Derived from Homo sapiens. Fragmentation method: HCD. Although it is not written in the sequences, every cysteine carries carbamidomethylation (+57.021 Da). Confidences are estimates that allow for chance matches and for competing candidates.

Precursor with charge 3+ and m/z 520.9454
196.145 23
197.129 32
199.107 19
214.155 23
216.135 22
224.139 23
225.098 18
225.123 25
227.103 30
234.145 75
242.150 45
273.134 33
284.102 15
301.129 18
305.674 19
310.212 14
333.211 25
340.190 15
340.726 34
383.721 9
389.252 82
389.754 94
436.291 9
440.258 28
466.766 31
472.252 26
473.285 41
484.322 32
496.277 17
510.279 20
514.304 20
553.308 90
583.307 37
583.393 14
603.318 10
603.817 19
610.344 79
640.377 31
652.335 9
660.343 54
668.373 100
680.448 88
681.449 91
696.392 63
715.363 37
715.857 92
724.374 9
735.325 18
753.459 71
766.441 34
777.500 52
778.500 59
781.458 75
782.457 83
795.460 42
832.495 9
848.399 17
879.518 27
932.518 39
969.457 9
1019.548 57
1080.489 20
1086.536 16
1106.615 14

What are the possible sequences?
LQNWSHVLSYVSK
Confidence: secure
Not ruled out: -

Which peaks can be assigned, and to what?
{"214.155": "a2", "216.135": "y2-H2O", "224.139": "b2-H2O", "225.123": "b2-NH3", "234.145": "y2", "242.150": "b2", "333.211": "y3", "340.190": "y6-NH3++", "466.766": "y8++", "496.277": "y4", "510.279": "y9++", "583.307": "y5", "603.318": "y10++", "660.343": "y11++", "696.392": "y6", "715.363": "y12-H2O++", "715.857": "y12-NH3++", "724.374": "y12++", "795.460": "y7", "848.399": "b7-NH3", "932.518": "y8", "1019.548": "y9"}

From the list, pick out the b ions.
b2.

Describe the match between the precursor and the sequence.
Against the calculated m/z of 520.9438, the error is +3.0 ppm.